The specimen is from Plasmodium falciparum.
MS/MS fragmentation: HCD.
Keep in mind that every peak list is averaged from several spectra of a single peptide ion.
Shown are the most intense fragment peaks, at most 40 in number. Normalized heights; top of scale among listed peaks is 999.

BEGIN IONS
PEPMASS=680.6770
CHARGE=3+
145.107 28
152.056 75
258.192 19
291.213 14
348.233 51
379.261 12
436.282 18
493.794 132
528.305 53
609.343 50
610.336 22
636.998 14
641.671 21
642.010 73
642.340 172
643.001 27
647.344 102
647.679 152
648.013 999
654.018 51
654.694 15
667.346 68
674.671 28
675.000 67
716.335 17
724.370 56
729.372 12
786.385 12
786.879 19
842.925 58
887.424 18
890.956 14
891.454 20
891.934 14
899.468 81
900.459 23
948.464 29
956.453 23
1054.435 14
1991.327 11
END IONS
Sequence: (itraq4)-LLNK(itraq4)NDS(ph)YDNFGK(itraq4)
Assignment confidence: 99%
Chemical formula: C79[13C]9H139N21[15N]3O29P
Calculated monoisotopic mass: 2039.0090 Da
Matched intensity: 66%
Cleavages seen: 9 of 12
Residues whose order the peaks leave open: L2-K4, N10-F11
Fragment annotation: 145.107 = tag ion; 258.192 = b1; 291.213 = y1; 348.233 = y2; 379.261 = b4^2; 436.282 = b5^2; 493.794 = b6^2; 528.305 = b7-H3PO4^2; 609.343 = y4; 648.013 = p-H3PO4^3; 667.346 = b9-H3PO4^2; 674.671 = p-H2O^3; 675.000 = p-NH3^3; 716.335 = b9^2; 724.370 = y5; 729.372 = y10-H3PO4^2; 786.385 = y11-H3PO4^2; 786.879 = y11-H3PO4^2 isotope; 842.925 = y12-H3PO4^2; 887.424 = y6; 956.453 = y7-H3PO4; 1054.435 = y7